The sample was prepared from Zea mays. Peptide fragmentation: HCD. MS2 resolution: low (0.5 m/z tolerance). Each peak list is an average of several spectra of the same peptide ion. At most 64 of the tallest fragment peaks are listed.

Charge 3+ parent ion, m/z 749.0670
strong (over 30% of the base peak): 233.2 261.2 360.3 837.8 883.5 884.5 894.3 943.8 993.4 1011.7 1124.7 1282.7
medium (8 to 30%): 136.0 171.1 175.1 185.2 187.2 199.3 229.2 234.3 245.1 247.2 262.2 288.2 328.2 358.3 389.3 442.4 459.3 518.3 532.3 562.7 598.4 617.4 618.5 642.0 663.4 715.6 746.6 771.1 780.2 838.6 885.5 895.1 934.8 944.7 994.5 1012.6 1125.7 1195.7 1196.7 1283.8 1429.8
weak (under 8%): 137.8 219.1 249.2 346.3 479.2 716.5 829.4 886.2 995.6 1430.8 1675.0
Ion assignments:
- y1, 175.1
- y2, 288.2
- y3, 389.3
- y4, 518.3
- y5, 617.4
- y6, 746.6
- y7, 883.5
- y8, 1011.7
- y9, 1124.7
- y9²⁺, 562.7
- y10, 1195.7
- y10²⁺, 598.4
- y11, 1282.7
- y11²⁺, 642.0
- y12, 1429.8
- y12²⁺, 715.6
- y13²⁺, 780.2
- y14²⁺, 837.8
- y15²⁺, 894.3
- y16²⁺, 943.8
- y17²⁺, 993.4
- b2, 261.2
- b3, 360.3
- b4, 459.3
- y13-H2O²⁺, 771.1
- y16-H2O²⁺, 934.8
- a2, 233.2
- y7²⁺ or b4-NH3, 442.4
- y5 isotope, 618.5
- y7 isotope, 884.5
- y8 isotope, 1012.6
- y9 isotope, 1125.7
- y10 isotope, 1196.7
- y11 isotope, 1283.8
- y12 isotope, 1430.8
ID: LFVVIDEFSALQHEVETLR
Confidence: 99%
Other possibilities: none
Explained intensity: 75%
Backbone bonds with an ion: 17 of 18
Stretches of unproven order: L1-F2